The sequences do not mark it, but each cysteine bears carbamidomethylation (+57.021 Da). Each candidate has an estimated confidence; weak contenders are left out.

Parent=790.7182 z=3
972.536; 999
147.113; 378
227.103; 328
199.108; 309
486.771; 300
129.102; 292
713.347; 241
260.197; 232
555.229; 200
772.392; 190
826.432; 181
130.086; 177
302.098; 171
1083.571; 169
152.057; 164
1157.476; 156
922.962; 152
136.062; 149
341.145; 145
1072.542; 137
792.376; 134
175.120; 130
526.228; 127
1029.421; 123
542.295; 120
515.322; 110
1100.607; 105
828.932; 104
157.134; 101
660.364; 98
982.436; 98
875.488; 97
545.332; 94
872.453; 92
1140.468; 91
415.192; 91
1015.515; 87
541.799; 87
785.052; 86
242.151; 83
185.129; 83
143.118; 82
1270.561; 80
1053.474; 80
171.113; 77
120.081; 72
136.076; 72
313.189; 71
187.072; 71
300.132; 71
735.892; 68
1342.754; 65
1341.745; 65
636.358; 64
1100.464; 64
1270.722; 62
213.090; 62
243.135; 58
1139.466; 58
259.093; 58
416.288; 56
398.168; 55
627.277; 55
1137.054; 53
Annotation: 147.113 (y1), 260.197 (y2), 416.288 (y4), 545.332 (y5), 660.364 (y6), 875.488 (y8), 972.536 (y9), 486.771 (y9^2+), 1100.607 (y10), 1270.722 (y12), 1341.745 (y13), 735.892 (y14^2+), 828.932 (y16^2+), 872.453 (y17^2+), 922.962 (y18^2+), 1015.515 (y20^2+), 1072.542 (y21^2+), 1137.054 (y22^2+), 227.103 (b2), 341.145 (b3), 398.168 (b4), 526.228 (b5), 627.277 (b6), 1029.421 (b10), 1100.464 (b11), 1157.476 (b12), 1270.561 (b13), 129.102 (y1-H2O), 130.086 (y1-NH3), 1083.571 (y10-NH3), 541.799 (y10-H2O^2+), 542.295 (y10-NH3^2+), 1139.466 (b12-H2O), 1140.468 (b12-NH3), 199.108 (a2), 785.052 (precursor-NH3^3+), 143.118 (internal GL-CO), 171.113 (internal GL), 187.072 (internal GE), 242.151 (internal LQ), 259.093 (internal EE), 300.132 (internal NGQ), 302.098 (internal DEG), 313.189 (internal PSK), 1342.754 (y13 iso1)
Best candidate: PENGQTSGEEAGLQPSKDEGVLK
Assignment confidence: confident
Mods: none; Calculated mass: 2369.1347 Da; Precursor mass error: -0.8 ppm; Share of listed intensity explained: 74%; Bond coverage: 19 of 22; Protein match: Ribosomal protein S6 kinase alpha-1 (RPS6KA1, Q15418); Location: 20-42; Taxon: Homo sapiens; Observed mass: 2369.133 Da; Order not shown by the fragments: G8-E9, S16-K17, G20-V21

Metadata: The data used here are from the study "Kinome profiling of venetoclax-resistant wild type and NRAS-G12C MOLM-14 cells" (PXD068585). Taxon: Homo sapiens. The sample: strain: MOLM-14; material: cells; genotype: NRAS G12C; extract: multiplexed kinase inhibitor bead enrichment. The protein sample was treated with trypsin for digestion. For these measurements the instrument was Q Exactive HF and fragmentation was done by HCD.